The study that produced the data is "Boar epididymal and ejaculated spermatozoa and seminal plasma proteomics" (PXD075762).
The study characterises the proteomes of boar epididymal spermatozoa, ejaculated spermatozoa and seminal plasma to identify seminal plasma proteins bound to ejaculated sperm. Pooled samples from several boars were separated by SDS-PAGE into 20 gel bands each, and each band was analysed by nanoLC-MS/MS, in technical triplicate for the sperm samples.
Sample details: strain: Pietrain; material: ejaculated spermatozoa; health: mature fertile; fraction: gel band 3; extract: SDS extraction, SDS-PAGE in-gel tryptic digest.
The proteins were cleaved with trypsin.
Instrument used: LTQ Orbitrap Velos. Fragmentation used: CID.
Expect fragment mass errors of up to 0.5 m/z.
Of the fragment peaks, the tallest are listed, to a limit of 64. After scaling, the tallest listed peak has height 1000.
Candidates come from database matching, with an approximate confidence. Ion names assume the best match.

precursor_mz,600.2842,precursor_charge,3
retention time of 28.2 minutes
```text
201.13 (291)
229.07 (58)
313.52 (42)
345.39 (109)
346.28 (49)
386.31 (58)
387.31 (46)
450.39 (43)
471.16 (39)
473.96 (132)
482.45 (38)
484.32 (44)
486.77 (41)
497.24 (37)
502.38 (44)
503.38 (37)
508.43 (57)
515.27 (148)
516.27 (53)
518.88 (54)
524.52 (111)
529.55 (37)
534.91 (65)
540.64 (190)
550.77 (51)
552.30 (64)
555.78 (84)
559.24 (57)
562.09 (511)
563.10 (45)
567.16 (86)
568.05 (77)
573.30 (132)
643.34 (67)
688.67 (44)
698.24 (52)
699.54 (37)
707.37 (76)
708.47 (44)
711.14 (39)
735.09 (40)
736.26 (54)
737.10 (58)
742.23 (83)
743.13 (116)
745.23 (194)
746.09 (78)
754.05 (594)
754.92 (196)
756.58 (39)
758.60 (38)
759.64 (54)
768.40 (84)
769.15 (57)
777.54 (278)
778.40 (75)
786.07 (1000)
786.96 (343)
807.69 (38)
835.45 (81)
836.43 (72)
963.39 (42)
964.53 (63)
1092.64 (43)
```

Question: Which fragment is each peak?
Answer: y3 +M[Oxidation]KR (450.39), y5 +QE (707.37), y7 +QE (964.53), y11 2+ (742.23), y12 2+ +S (786.07), y12 3+ (524.52), y13 3+ +L (562.09), b2 +DL (229.07), b5 +SSR (559.24), b7 +FE (835.45), b8 +Q (963.39), b8 2+ (482.45), b9 +E (1092.64), a2 (201.13), y5 isotope (708.47)

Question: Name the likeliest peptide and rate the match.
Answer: DLSSRFEQEQEM[Oxidation]KR
Confidence in the match: 99%

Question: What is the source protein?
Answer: Dynein regulatory complex subunit 7 (DRC7, F1RF34), residues 251 to 264.

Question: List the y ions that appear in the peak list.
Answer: y3, y5, y7, y11, y12 and y13.